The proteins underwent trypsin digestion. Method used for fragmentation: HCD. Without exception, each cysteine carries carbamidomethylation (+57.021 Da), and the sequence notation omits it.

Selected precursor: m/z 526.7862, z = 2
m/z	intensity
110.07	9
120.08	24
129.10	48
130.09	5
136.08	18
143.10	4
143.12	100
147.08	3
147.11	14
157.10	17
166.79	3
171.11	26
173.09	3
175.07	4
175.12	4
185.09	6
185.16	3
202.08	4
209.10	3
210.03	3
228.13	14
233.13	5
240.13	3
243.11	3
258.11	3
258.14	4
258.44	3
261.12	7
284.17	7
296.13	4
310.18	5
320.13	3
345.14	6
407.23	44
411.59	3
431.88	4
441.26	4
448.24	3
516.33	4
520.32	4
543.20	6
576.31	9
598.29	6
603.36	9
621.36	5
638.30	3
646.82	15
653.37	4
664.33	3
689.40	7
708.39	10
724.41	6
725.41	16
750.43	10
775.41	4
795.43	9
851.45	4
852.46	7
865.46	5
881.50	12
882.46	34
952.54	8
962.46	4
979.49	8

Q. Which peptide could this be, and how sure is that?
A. GISSSTLPYK, 0.99

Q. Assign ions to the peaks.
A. 129.10 (y1-H2O); 130.09 (y1-NH3); 136.08 (Imm-Y); 143.12 (a2); 147.08 (SS-CO internal); 147.11 (y1); 171.11 (b2); 175.07 (SS internal); 233.13 (PY-CO internal); 240.13 (b3-H2O); 258.14 (b3); 261.12 (PY internal); 310.18 (y2); 407.23 (y3); 520.32 (y4); 621.36 (y5); 708.39 (y6); 795.43 (y7); 882.46 (y8)

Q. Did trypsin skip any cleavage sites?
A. It has none.

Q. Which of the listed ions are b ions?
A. b2 and b3.

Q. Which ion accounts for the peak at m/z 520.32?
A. The peak at m/z 520.32 belongs to y4, i.e. the last 4 residues (LPYK), charge 1+.

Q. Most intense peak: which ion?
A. It is a2 at m/z 143.12: the first 2 residues (GI), charge 1+, minus CO.